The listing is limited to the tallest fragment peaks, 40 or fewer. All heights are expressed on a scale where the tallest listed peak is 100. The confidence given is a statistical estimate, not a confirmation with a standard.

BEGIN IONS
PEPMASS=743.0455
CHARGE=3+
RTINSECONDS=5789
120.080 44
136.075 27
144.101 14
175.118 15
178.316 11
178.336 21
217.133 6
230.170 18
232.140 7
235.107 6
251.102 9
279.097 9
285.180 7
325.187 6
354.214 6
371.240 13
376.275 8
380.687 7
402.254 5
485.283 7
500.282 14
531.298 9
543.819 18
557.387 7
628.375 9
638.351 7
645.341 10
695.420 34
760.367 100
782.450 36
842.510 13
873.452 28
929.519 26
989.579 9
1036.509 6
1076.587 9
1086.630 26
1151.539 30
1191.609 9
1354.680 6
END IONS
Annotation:
120.080 imm F
136.075 imm Y
175.118 y1
230.170 whole tag
235.107 internal-FS
251.102 internal-YN[+0.9840]-CO
279.097 internal-YN[+0.9840]
325.187 internal-PLN
354.214 y3-NH3
371.240 y3
402.254 b2
485.283 y4
531.298 b3
645.341 b4
695.420 y6
760.367 b5
782.450 y7
873.452 b6
929.519 y8
1036.509 b7
1076.587 y9
1151.539 b8
1191.609 y10
1354.680 y11
Sequences that fit:
#1 [+229.1629]-ATENDIYN[+0.9840]FFSPLNPVR, probability 0.99
Modifications: a TMT 6/10/11-plex tag on the N-terminus and deamidation on N8
Formula: C99[13C]4H152N23[15N]O31
Theoretical neutral mass: 2226.1160 Da
Mass error: -0.6 ppm
Intensity explained: 72%
Cleavages seen: 13 of 16
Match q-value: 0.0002
Measured neutral mass: 2226.115 Da
Residues the ladder does not order: A1-T2, P12-L13, P15-V16

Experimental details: Organism(s): Homo sapiens. Conditions of this sample: material: cultured cells. Digestion of the proteins employed trypsin. Which instrument and fragmentation? Orbitrap Fusion Lumos and HCD.